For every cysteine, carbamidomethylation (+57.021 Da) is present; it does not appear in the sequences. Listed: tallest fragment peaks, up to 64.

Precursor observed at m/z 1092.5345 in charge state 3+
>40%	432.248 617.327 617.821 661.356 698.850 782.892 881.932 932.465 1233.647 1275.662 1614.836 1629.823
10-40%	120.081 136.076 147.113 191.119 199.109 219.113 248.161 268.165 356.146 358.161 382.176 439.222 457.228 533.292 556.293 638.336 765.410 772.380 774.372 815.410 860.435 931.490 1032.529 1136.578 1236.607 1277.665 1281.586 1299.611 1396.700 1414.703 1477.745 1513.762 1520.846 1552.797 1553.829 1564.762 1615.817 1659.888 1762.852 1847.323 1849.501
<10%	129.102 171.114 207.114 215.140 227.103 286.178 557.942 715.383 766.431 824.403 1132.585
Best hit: SFSPSGTGFNFGIITPTPSSNFTAAQGATPSTK - 90%
Molecular formula: C146H219N37O49
Monoisotopic mass: 3274.5782 Da
Mass error: +1.0 ppm
Taxon: Homo sapiens
Measured neutral mass: 3274.582 Da
Order taken from the database: S1-S3, P4-I13, P16-T17, P18-F22, A25-Q26, G27-A28, P30-S31
Ions assigned: y_4 = 432.248, y_19 2+ = 932.465, y_16 2+ = 782.892, y_18 2+ = 881.932, y_7 = 661.356, y_16 = 1564.762, y_9 = 860.435, y_10 = 931.490, y_18 = 1762.852, imm. F = 120.081, y_11 = 1032.529, y_16-NH3 2+ = 774.372, y_8-NH3 = 772.380, b_13-H2O = 1281.586, y_5 = 533.292, b_15 = 1513.762, b_13 = 1299.611, y_1 = 147.113, y_2 = 248.161, y_30 2+ = 1477.745, y_1-H2O = 129.102, y_17-H2O 2+ = 824.403, a_2 = 207.114

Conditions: The biological material was derived from Homo sapiens. Dissociation method: HCD.